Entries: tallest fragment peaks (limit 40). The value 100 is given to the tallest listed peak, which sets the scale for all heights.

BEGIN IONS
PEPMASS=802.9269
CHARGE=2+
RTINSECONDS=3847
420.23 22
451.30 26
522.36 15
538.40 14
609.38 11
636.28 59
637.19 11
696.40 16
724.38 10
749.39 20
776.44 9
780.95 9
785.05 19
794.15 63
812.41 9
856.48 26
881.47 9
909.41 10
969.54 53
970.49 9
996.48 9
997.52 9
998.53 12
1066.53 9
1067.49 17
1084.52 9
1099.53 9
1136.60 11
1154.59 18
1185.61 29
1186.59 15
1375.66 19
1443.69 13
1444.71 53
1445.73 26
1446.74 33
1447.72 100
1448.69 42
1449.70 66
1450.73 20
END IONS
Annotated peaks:
| m/z | ion |
|---|---|
| 420.23 | b_1 |
| 451.30 | y_1 |
| 522.36 | y_2 |
| 609.38 | y_3 |
| 636.28 | b_3 |
| 637.19 | b_3 isotope |
| 696.40 | y_4 |
| 749.39 | b_4 |
| 794.15 | precursor-H2O++ |
| 856.48 | y_5 |
| 881.47 | a_5 |
| 909.41 | b_5 |
| 969.54 | y_6 |
| 970.49 | y_6 isotope |
| 996.48 | b_6 |
| 1066.53 | y_7-H2O |
| 1067.49 | y_7-NH3 |
| 1084.52 | y_7 |
| 1136.60 | b_8-H2O |
| 1154.59 | b_8 |
| 1185.61 | y_8 |
| 1186.59 | y_8 isotope |
Peptide matches:
1) (tmtpro)-DTDIC(cam)SSAK(tmtpro) (0.99)
Theoretical neutral mass: 1603.8373 Da
Bonds covered: 8 of 8
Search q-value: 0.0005
Protein match: Biorientation of chromosomes in cell division protein 1-like 1 (BOD1L1, Q8NFC6)
Protein positions: 1943-1951

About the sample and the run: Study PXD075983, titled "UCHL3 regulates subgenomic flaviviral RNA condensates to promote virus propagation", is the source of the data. The sample was taken from Homo sapiens. Cleaved with trypsin. Mass spectrometer Q Exactive HF, fragmentation CID. Fragments were measured at unit resolution, so match them within 0.5 m/z.